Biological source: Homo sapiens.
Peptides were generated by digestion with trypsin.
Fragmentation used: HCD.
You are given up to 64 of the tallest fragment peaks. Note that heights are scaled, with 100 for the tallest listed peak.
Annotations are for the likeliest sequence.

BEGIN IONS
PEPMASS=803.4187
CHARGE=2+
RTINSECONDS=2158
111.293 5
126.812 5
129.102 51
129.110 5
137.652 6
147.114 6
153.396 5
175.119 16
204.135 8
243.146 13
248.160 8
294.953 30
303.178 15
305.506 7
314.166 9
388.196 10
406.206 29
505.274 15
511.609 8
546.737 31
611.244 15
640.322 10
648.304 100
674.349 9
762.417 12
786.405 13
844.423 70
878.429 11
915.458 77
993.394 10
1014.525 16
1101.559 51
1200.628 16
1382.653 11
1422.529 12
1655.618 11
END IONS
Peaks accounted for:
- y(1), 147.114
- y(2), 204.135
- y(6), 648.304
- y(8), 844.423
- y(9), 915.458
- y(10), 1014.525
- y(11), 1101.559
- y(12), 1200.628
- b(3), 243.146
- b(4), 406.206
- b(5), 505.274
- b(8), 762.417
- y(1)-H2O, 129.102
- b(4)-H2O, 388.196
- b(7)-NH3, 674.349
ID: GGKYVSVAPVPDTMGK
Posterior probability: 99%
Alternative assignments: none
Modified residues: none | Calculated monoisotopic mass: 1604.8232 Da | Explained intensity: 67% | Source protein: Telomerase-binding protein EST1A (SMG6, Q86US8) | Species: Homo sapiens